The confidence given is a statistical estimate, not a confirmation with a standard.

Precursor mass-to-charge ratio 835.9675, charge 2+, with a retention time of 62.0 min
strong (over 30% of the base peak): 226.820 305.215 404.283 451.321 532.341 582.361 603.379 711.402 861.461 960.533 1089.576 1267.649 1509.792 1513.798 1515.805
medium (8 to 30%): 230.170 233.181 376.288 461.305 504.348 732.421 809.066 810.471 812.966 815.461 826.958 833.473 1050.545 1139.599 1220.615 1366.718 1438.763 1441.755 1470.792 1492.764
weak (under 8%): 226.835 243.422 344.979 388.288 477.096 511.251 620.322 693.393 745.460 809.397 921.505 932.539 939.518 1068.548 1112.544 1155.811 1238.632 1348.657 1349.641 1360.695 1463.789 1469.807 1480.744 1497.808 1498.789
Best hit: [TMTpro]-VGAAT[Formyl]EVEMK[TMTpro] - 90%
PTMs: a TMTpro tag on the N-terminus, formylation on T5 and a TMTpro tag on K10 | Molecular formula: C60[13C]14H125N13[15N]4O23S | Calculated monoisotopic mass: 1669.9206 Da | Matched intensity: 55% | Bond coverage: 9 of 9 | Precursor neutral mass: 1669.920 Da | Residues whose order the peaks leave open: none
Explained peaks:
ion	m/z
intact tag	305.215
a1	376.288
b1	404.283
y1	451.321
b2	461.305
a3	504.348
b3	532.341
y2	582.361
b4	603.379
y3-H2O	693.393
y3	711.402
b5	732.421
y4	810.471
precursor-H2O++	826.958
a6	833.473
b6	861.461
y5-H2O	921.505
a7	932.539
y5	939.518
b7	960.533
y6-H2O	1050.545
y6	1068.548
b8	1089.576
y7	1139.599
b9	1220.615
y9	1267.649

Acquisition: Digest: trypsin. Spectra were acquired on Orbitrap Fusion Lumos.